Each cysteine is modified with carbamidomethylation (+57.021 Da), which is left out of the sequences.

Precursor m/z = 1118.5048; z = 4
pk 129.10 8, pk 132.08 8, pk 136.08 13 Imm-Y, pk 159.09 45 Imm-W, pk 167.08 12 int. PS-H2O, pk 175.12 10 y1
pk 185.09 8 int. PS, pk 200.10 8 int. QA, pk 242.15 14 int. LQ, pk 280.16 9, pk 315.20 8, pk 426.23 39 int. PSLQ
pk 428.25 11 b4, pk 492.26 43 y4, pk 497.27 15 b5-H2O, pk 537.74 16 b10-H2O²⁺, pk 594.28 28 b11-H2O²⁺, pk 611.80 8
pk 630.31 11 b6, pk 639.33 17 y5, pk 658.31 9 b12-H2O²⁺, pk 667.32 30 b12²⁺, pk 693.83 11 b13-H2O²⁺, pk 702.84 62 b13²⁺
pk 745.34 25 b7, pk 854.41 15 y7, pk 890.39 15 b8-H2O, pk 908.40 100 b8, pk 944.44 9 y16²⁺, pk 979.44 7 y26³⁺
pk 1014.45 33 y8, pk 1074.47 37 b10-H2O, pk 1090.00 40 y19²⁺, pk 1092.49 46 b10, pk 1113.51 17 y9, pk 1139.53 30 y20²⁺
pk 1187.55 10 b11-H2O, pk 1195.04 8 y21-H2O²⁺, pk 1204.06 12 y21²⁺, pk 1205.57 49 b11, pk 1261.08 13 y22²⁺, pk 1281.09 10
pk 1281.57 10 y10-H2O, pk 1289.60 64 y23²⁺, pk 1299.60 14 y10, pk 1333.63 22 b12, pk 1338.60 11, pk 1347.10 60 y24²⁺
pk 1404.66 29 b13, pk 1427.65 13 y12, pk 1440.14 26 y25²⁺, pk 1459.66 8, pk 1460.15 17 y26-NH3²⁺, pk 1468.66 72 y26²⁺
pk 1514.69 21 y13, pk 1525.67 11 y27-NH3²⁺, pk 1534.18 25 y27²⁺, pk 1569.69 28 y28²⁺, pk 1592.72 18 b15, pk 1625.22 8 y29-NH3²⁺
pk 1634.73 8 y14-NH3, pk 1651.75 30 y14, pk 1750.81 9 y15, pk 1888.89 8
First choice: KGELSDDYPSLQAMGWDGNEVGSFHVHSGAWVCSQFPGYR [0.99]
PTMs: only the fixed ones
Molecular formula: C198H280N54O62S2
Mass error: +0.9 ppm
Intensity explained: 95%
Bond coverage: 28 of 39
Source protein: Beta-crystallin A4 (CRYBA4, P11842)
Residues: 133-172
Taxon: Bos taurus
Precursor neutral mass: 4469.990 Da

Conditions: The specimen is from Bos taurus. Experimental condition: material: lens cortex (laser capture microdissected). The protease used was trypsin. Instrument: Q Exactive Plus; fragmentation: HCD.